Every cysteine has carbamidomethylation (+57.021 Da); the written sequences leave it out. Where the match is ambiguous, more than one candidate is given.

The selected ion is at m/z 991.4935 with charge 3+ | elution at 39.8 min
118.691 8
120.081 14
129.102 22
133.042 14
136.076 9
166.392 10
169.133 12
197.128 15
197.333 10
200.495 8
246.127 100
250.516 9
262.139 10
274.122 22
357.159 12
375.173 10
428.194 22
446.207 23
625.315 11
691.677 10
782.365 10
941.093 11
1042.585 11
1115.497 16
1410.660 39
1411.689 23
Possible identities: {"CITAISNAIDDKFIPVVDNNFSLYDK": "60%", "something unlisted": "40%"}
Fragment matches:
ion	m/z
F immonium	120.081
y1-H2O	129.102
a1	133.042
Y immonium	136.076
internal PV-CO	169.133
internal PV	197.128
a2	246.127
y2	262.139
b2	274.122
b3-H2O	357.159
b3	375.173
b4-H2O	428.194
b4	446.207
y5	625.315
y9	1115.497

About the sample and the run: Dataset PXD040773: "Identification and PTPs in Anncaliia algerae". The sample was taken from Anncaliia algerae. Sample details: material: purified polar tubes from germinated spores; extract: sequential extract: 2.5% SDS, then 2.5% SDS with 100 mM DTT. Protease used: trypsin. For these measurements the instrument was Q Exactive HF and fragmentation was done by HCD.